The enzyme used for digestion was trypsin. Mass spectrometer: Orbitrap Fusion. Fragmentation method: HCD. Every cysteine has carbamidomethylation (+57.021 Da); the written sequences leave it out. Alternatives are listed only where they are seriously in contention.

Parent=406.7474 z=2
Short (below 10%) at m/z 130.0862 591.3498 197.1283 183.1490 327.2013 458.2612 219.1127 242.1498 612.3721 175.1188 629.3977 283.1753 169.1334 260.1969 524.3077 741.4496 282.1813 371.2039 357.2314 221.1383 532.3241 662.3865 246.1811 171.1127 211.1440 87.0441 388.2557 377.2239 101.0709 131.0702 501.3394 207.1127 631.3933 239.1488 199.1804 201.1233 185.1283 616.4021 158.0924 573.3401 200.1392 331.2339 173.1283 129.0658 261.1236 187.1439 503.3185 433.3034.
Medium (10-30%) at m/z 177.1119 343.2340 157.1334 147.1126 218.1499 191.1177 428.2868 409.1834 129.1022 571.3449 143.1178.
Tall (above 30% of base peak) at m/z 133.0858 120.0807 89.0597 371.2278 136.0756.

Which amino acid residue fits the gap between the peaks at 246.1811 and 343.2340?
Subtraction gives 97.0529, which matches the residue mass of proline (P) (97.0528).

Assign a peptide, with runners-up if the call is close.
AGILDPVK (probable) / AGIIDPVK (outside chance)

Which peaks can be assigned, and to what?
101.07 -> a2 | 129.07 -> b2 | 129.10 -> y1-H2O | 130.09 -> y1-NH3 | 147.11 -> y1 | 242.15 -> b3 | 246.18 -> y2 | 343.23 -> y3 | 371.23 -> y7(2+) | 458.26 -> y4 | 571.34 -> y5 | 741.45 -> y7

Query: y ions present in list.
y1, y2, y3, y4, y5 and y7.

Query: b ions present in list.
b2 and b3.

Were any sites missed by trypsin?
No.